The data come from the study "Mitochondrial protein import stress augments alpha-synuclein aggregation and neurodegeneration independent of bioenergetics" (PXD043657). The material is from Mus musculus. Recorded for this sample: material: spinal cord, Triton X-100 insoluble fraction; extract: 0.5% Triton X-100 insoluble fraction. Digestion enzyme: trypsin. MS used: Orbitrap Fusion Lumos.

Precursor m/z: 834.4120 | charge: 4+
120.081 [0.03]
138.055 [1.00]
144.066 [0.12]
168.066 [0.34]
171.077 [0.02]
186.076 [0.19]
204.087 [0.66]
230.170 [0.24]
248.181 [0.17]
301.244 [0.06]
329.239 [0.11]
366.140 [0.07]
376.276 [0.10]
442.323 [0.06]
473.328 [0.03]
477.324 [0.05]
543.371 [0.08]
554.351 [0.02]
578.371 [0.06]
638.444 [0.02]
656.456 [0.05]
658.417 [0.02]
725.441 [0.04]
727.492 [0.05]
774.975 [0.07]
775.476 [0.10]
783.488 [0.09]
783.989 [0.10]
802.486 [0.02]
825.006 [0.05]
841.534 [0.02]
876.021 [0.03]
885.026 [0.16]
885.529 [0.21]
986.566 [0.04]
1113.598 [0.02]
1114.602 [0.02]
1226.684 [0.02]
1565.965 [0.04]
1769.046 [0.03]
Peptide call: [TMT6plex]-VLTLANFTTK[TMT6plex] plus an N-glycan near 1769 Da; its composition is open (good, 90%)
Neutral mass: 3333.619 Da
Matched peaks:
120.081 [0.03] [Imm-F]
138.055 [1.00] [ox HexNAc fragment]
144.066 [0.12] [ox HexNAc fragment]
168.066 [0.34] [ox HexNAc-2H2O]
171.077 [0.02] [unassigned]
186.076 [0.19] [ox HexNAc-H2O]
204.087 [0.66] [ox HexNAc]
230.170 [0.24] [intact tag]
248.181 [0.17] [unassigned]
301.244 [0.06] [a1]
329.239 [0.11] [b1]
366.140 [0.07] [ox HexHexNAc]
376.276 [0.10] [y1]
442.323 [0.06] [b2]
473.328 [0.03] [unassigned]
477.324 [0.05] [y2]
543.371 [0.08] [b3]
554.351 [0.02] [unassigned]
578.371 [0.06] [y3]
638.444 [0.02] [b4-H2O]
656.456 [0.05] [b4]
658.417 [0.02] [unassigned]
725.441 [0.04] [y4]
727.492 [0.05] [b5]
774.975 [0.07] [unassigned]
775.476 [0.10] [unassigned]
783.488 [0.09] [Y0²⁺]
783.989 [0.10] [Y0²⁺ isotope]
802.486 [0.02] [unassigned]
825.006 [0.05] [unassigned]
841.534 [0.02] [b6]
876.021 [0.03] [unassigned]
885.026 [0.16] [Y1²⁺]
885.529 [0.21] [Y1²⁺ isotope]
986.566 [0.04] [Y2²⁺]
1113.598 [0.02] [unassigned]
1114.602 [0.02] [unassigned]
1226.684 [0.02] [unassigned]
1565.965 [0.04] [Y0]
1769.046 [0.03] [Y1]